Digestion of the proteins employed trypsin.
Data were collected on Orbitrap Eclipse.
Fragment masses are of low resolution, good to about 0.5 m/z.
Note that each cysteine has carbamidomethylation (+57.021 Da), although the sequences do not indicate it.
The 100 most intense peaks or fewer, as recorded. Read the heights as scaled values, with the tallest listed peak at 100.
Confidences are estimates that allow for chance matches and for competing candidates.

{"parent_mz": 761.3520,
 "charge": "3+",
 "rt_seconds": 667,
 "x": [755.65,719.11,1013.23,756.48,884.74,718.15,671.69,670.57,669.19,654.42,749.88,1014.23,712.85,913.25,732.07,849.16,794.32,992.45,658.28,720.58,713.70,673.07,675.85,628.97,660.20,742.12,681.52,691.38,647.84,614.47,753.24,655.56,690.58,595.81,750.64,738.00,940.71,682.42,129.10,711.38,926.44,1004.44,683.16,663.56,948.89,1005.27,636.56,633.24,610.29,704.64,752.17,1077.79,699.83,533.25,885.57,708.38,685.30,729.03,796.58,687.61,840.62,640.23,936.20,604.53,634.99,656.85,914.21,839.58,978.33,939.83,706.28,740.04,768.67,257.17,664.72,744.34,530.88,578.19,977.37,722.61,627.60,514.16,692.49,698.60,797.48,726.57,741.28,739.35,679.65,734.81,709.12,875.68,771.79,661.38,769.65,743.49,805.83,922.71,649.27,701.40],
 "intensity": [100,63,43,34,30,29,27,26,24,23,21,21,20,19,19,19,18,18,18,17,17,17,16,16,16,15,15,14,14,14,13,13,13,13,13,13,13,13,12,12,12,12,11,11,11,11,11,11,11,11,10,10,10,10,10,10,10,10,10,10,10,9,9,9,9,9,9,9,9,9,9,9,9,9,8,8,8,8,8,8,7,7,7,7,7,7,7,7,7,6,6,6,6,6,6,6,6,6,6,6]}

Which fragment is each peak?
681.52 is y6, 839.58 is y8, 926.44 is y9, 604.53 is y12²⁺, 673.07 is y13²⁺, 849.16 is y16²⁺, 884.74 is y17²⁺, 1077.79 is y21²⁺, 719.11 is y21³⁺, 129.10 is b2, 610.29 is b13²⁺, 722.61 is b15²⁺, 755.65 is precursor-H2O³⁺

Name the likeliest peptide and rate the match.
AGGNSQASQHHGSHSASPQPSPR [almost certain]

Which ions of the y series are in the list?
y6, y8, y9, y12, y13, y16, y17 and y21.